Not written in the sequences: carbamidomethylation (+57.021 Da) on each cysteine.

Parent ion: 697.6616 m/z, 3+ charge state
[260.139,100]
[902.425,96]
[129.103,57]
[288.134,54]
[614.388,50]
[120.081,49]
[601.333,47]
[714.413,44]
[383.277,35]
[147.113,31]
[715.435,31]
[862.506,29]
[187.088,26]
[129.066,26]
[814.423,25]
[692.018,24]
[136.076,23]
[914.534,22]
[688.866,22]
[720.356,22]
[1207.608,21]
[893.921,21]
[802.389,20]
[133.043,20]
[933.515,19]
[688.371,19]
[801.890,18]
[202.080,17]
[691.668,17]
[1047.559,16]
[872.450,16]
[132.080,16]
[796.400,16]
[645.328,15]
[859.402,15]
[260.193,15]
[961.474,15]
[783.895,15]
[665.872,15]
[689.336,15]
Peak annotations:
260.14,a2
902.43,y15 2+
129.10,y1-H2O
288.13,b2
614.39,y5
120.08,immonium F
147.11,y1
715.44,y6
862.51,y7
136.08,immonium Y
720.36,y12 2+
1207.61,y10
893.92,y15-NH3 2+
802.39,y13 2+ isotope
133.04,immonium C(cam)
801.89,y13 2+
260.19,y2
Ranked matches:
1. TWSNYTMCNAFTPEKLK (0.99)
Modified residues: only the fixed ones | Calculated monoisotopic mass: 2089.9601 Da | Neutral mass: 2089.963 Da | Residues whose order the peaks leave open: T1-W2, S3-N4, T6-M7, C8-A10, P13-K15

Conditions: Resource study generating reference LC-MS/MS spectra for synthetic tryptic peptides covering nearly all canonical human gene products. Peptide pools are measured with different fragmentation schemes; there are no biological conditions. Recorded for this sample: run type: standard. The fragmentation method was HCD. These are synthetic peptides, not a digest.